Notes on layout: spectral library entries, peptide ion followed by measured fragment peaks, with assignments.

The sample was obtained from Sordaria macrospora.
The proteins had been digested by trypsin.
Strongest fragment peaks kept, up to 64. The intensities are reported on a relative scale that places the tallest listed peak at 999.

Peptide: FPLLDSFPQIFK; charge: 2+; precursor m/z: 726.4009
102.0553:30, 115.0871:54, 120.0810:458 "immonium F", 126.4960:20, 129.1025:153 "y(1)-H2O", 130.0651:58, 130.0865:88 "y(1)-NH3", 136.0760:90, 147.1126:171 "y(1)", 159.0916:20,
183.1493:447 "PL-CO internal", 185.0913:19, 199.1810:64, 201.1252:20, 211.1442:436 "PL internal", 217.1339:472 "a(2)", 226.1186:273 "PQ internal", 233.1651:20, 243.1423:21, 245.1282:559 "b(2)",
282.1081:24, 294.1815:371 "y(2)", 324.2267:155 "PLL internal", 339.2034:229 "PQI internal", 353.1453:41, 358.2125:355 "b(3)", 371.1550:41, 377.2059:28, 407.2654:131 "y(3)", 439.2562:224 "PLLD internal",
443.3018:103 "a(4)", 458.2751:29, 471.2964:99 "b(4)", 478.2507:29, 484.2383:30, 486.2706:77 "FPQI internal", 526.2919:22, 535.3286:20 "y(4)", 567.3156:19, 573.3025:32,
575.2426:32, 579.2971:29, 586.3229:86 "b(5)", 597.3372:27, 632.3774:879 "y(5)", 642.5305:19, 652.8665:124 "y(11)^2+", 655.3405:71 "b(6)-H2O", 673.3588:79 "b(6)", 688.3265:45,
702.3584:21, 708.3484:30, 779.4482:168 "y(6)", 801.4211:39, 802.4115:46 "b(7)-H2O", 820.4265:123 "b(7)", 866.4769:390 "y(7)", 882.4531:25, 898.4597:36, 981.5046:993 "y(8)",
1045.5336:83 "b(9)", 1094.5857:999 "y(9)", 1207.6707:594 "y(10)", 1304.7043:53
Reliability: confident, 99%

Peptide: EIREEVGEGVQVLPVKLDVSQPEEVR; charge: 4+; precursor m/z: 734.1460
216.0982:14 "SQ internal", 228.1334:73 "VQ internal", 244.0926:65 "GEG internal", 274.1871:110 "y(2)", 285.1548:37 "GVQ internal", 301.8375:16, 323.2072:16, 325.2211:71 "PVK internal", 341.2186:28 "QVL internal", 399.2345:14 "b(3)",
403.2279:45 "y(3)", 420.2931:14, 438.3105:57, 491.2348:14 "b(9)-H2O^2+", 532.2693:45 "y(4)", 551.3903:18, 553.3346:66 "PVKLD internal", 607.0044:17, 629.3243:999 "y(5)", 652.4025:128 "PVKLDV internal",
657.3212:74 "b(5)", 663.3412:56 "b(12)^2+", 663.8328:47, 738.3724:26 "b(6)-H2O", 739.4327:59, 740.3826:20, 756.3745:147 "b(6)", 765.4807:37, 805.4485:36, 813.3984:84 "b(7)",
814.4119:30, 816.4135:40, 827.3911:19 "y(7)-NH3", 844.4150:245 "y(7)", 867.4913:103, 909.5011:30 "y(16)-H2O^2+", 910.0085:138 "y(16)-NH3^2+", 924.4331:30 "b(8)-H2O", 942.4523:197 "b(8)", 943.4740:220 "y(8)",
968.5394:20, 971.4637:17, 980.5309:22, 981.4580:68 "b(9)-H2O", 999.4724:865 "b(9)", 1058.5115:293 "y(9)", 1070.5457:189 "a(10)", 1080.5615:17 "b(20)-NH3^2+", 1098.5421:458 "b(10)", 1154.5619:16 "y(10)-NH3",
1171.5925:316 "y(10)", 1208.5691:22 "b(11)-H2O", 1226.6047:263 "b(11)", 1297.6564:38, 1299.6772:329 "y(11)", 1325.6553:54 "b(12)", 1326.6697:54 "b(12) isotope", 1398.7358:22 "y(12)", 1438.7498:78 "b(13)", 1495.8188:850 "y(13)",
1608.8861:367 "y(14)", 1707.9730:146 "y(15)", 1836.0089:168 "y(16)", 1991.0735:190 "b(18)"
Reliability: confident, 99%

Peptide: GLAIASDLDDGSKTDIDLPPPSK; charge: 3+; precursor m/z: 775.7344
171.1023:439, 172.1157:66, 185.1286:129 "LA internal", 195.1131:20 "PP internal", 197.1288:119, 242.1495:888 "b(3)", 256.1656:18 "AIA internal", 274.1028:53 "ASD internal", 285.1931:26, 300.1548:65,
310.2133:22, 313.1855:209 "y(3)-H2O", 327.2381:96 "a(4)", 331.1967:126 "y(3)", 355.2340:65 "b(4)", 379.1962:23 "PPPS internal", 397.2083:28, 398.2770:37, 410.2390:35 "y(4)-H2O", 428.2502:541 "y(4)",
433.2673:32, 507.2949:34 "y(5)-H2O", 525.3035:999 "y(5)", 539.3293:28, 638.3875:255 "y(6)", 660.7924:19, 686.3704:30, 702.3875:28, 735.8738:23, 753.4125:52 "y(7)",
792.8837:17 "y(15)^2+", 832.3555:24, 849.9379:26, 867.5139:22, 907.4418:36, 946.4363:19, 950.9570:151, 981.5135:41 "y(9)", 985.9719:112 "y(19)^2+", 986.4836:295,
1043.0115:67, 1060.4841:26, 1061.4712:18, 1078.5459:33, 1082.5548:93 "y(10)", 1105.4467:30, 1145.5769:20, 1210.6588:42 "y(11)", 1218.5383:23, 1262.5308:33,
1263.5173:21, 1333.5619:133, 1354.7096:84 "y(13)", 1357.6155:18, 1376.5889:27, 1428.6328:25, 1429.6135:55, 1446.6486:196, 1544.6953:24, 1560.7163:26,
1585.7761:37, 1631.7717:32, 1948.9183:24, 1952.9313:73 "y(19)-H2O"
Reliability: confident, 99%

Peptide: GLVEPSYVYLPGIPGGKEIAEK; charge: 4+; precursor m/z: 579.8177
171.1102:75 "b(2)", 201.1225:17 "VE-CO internal", 223.1074:12, 225.1594:24, 229.1187:46 "VE internal", 235.1427:14 "YV-CO internal", 240.1707:80, 249.1593:43 "YL-CO internal", 263.1385:15 "YV internal", 268.1655:169 "LPG internal",
270.1804:51 "b(3)", 277.1553:13 "YL internal", 330.1437:36 "PSY-H2O internal", 340.2009:16, 347.1933:20 "y(3)", 348.1543:46 "PSY internal", 353.2539:17, 399.2245:17 "b(4)", 419.2248:14, 431.1900:13,
447.2218:61 "PSYV internal", 451.2241:13, 459.1860:16, 465.2621:12, 558.2560:32, 576.2626:11, 582.3208:65 "PGGKEI internal", 583.3069:22 "b(6)", 589.3166:22 "y(5)", 592.2677:13,
598.8412:31, 599.3315:16, 610.2914:26, 653.3564:49, 675.3309:15, 693.3280:10, 695.8226:12, 723.3657:17 "PSYVYL internal", 724.3823:12, 746.3677:67 "b(7)",
774.4356:11 "y(7)", 782.4043:93, 800.4030:19, 825.4376:11, 827.4301:12 "b(8)-H2O", 831.4498:53 "y(8)", 845.4344:91 "b(8)", 910.4830:36 "y(9)-H2O", 928.5089:999 "y(9)", 930.5032:23,
990.4954:11 "b(9)-H2O", 991.5337:18, 1008.4985:44 "b(9)", 1195.6515:82, 1195.6715:178 "y(12)", 1616.5723:11
Reliability: confident, 99%